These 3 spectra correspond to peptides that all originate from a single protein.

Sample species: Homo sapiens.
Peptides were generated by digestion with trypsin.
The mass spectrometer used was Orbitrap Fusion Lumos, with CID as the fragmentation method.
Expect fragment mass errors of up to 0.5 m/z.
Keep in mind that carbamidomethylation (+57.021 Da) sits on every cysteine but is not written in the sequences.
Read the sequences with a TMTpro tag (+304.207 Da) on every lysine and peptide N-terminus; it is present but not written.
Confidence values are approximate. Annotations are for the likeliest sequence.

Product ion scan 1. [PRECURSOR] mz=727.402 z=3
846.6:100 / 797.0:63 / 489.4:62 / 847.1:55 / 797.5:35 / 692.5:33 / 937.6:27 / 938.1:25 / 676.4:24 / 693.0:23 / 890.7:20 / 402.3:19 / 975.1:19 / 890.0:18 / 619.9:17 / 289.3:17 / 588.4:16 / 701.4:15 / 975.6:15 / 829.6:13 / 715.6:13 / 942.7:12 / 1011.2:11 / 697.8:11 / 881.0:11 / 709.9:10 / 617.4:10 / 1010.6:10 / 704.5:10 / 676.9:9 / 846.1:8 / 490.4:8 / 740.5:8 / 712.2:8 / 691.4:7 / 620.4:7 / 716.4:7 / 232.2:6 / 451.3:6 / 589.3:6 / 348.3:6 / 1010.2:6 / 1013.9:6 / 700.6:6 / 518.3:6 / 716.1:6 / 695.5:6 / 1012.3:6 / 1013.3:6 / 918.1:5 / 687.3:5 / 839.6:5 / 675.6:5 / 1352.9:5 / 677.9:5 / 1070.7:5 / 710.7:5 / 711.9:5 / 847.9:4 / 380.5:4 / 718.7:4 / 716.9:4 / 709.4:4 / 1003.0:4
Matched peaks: 232.2 is y2+ +GR | 289.3 is y3+ +G | 402.3 is y4+ +L | 489.4 is y5+ +S | 588.4 is y6+ +V | 829.6 is y8+ +QL | 942.7 is y9+ +I | 1070.7 is y11+ +GA | 695.5 is y14++ +GFD | 518.3 is b3+ +AAA | 617.4 is b4+ +V | 704.5 is b5+ +S | 619.9 is b11++ | 676.4 is b12++ +I | 740.5 is b13++ +Q | 797.0 is b14++ +L | 846.6 is b15++ +V | 890.0 is b16++ +S | 975.1 is b18++ +LG | 881.0 is b16-H2O++ | 937.6 is b17-H2O++ | 348.3 is a1+ | 490.4 is y5+ isotope | 589.3 is y6+ isotope
Candidate: AAAVSSGFDGAIQLVSLGGR
Certainty: 99%

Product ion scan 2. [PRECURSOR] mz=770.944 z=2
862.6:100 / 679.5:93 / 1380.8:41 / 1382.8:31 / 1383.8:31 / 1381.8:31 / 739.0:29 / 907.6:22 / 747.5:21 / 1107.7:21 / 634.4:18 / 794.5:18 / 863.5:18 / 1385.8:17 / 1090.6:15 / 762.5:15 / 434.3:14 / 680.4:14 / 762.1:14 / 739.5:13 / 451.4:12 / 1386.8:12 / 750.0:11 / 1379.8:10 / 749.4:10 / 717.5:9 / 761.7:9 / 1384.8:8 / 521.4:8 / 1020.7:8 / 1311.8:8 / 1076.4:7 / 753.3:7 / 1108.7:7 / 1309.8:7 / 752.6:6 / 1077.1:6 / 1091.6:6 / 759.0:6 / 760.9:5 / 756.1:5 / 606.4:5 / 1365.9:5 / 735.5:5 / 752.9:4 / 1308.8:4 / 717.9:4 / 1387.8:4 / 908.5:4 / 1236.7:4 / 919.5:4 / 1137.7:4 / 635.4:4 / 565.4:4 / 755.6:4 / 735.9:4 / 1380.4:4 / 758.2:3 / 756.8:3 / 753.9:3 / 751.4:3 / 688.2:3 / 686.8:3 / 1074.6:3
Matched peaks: 451.4 is y1+ +K | 565.4 is y2+ +N | 679.5 is y4+ +GG | 794.5 is y5+ +D | 907.6 is y6+ +L | 1020.7 is y7+ +L | 1107.7 is y8+ +S | 434.3 is b1+ +E | 521.4 is b2+ +S | 634.4 is b3+ +L | 747.5 is b4+ +L | 862.6 is b5+ +D | 919.5 is b6+ +G | 1090.6 is b8+ +GN | 606.4 is a3+ | 762.1 is precursor-H2O++ | 635.4 is b3+ isotope | 680.4 is y4+ isotope | 863.5 is b5+ isotope | 908.5 is y6+ isotope | 1091.6 is b8+ isotope | 1108.7 is y8+ isotope
Candidate: ESLLDGGNK
Certainty: 99%

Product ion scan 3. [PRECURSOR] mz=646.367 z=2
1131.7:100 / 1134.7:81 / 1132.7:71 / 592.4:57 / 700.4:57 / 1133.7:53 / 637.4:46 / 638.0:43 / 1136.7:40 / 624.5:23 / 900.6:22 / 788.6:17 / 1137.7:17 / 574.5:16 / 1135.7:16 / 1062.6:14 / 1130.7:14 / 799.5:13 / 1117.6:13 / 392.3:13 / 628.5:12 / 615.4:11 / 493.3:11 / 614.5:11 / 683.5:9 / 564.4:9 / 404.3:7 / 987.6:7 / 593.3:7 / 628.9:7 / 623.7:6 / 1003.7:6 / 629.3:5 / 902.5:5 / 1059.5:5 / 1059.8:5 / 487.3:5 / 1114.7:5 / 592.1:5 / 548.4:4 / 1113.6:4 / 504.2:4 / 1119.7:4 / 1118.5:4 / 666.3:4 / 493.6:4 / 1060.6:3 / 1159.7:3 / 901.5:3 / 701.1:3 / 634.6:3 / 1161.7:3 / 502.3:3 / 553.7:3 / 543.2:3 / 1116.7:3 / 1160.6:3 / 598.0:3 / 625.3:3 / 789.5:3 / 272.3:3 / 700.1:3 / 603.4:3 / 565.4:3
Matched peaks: 603.4 is y5+ | 700.4 is y6+ +P | 799.5 is y7+ +V | 900.6 is y8+ +T | 392.3 is b1+ +S | 493.3 is b2+ +T | 592.4 is b3+ +V | 788.6 is b5+ +PV | 902.5 is b6+ +N | 1003.7 is b7+ +T | 1117.6 is b8+ +N | 272.3 is y2-NH3+ | 487.3 is y4-NH3+ | 683.5 is y6-NH3+ | 574.5 is b3-H2O+ | 564.4 is a3+ | 637.4 is precursor-H2O++ | 593.3 is b3+ isotope | 789.5 is b5+ isotope | 901.5 is y8+ isotope | 1118.5 is b8+ isotope
Candidate: STVPVNTNR
Certainty: 99%

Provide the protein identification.
Agrin (AGRN, O00468).